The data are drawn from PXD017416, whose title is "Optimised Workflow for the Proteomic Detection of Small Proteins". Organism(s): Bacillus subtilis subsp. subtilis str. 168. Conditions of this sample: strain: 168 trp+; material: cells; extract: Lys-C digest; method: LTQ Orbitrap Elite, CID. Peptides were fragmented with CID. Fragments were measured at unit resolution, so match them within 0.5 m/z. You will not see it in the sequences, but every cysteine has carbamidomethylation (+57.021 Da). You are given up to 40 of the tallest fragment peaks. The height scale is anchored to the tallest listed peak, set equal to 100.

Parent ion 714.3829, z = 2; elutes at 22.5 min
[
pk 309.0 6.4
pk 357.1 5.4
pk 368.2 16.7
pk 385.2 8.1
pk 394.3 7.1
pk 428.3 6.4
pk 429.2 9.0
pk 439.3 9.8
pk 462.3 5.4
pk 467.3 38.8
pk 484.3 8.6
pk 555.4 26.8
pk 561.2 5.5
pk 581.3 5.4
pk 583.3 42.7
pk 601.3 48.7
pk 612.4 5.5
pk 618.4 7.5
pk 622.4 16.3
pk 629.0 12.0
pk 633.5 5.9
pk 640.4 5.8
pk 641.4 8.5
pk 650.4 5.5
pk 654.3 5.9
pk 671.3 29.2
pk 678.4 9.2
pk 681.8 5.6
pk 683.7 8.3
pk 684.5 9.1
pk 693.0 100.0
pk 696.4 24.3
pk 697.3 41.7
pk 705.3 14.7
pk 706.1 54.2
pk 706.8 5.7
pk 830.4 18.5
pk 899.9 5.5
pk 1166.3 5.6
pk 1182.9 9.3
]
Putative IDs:
  K(carb)ANQLPDRSEVK | 85%
Chemical formula: C59H102N20O21
Calculated monoisotopic mass: 1426.7528 Da
Cleavages seen: 6 of 11
Protein's organism: Bacillus subtilis
Precursor neutral mass: 1426.751 Da
Order taken from the database: A2-N3, Q4-L5, P6-D7, S9-V11
Peaks accounted for: 357.1: b3; 462.3: y4; 467.3: b4-H2O; 581.3: b5-NH3; 601.3: y5-NH3; 618.4: y5; 629.0: y11(2+); 641.4: b11(2+); 678.4: b6-NH3; 705.3: precursor-H2O(2+); 830.4: y7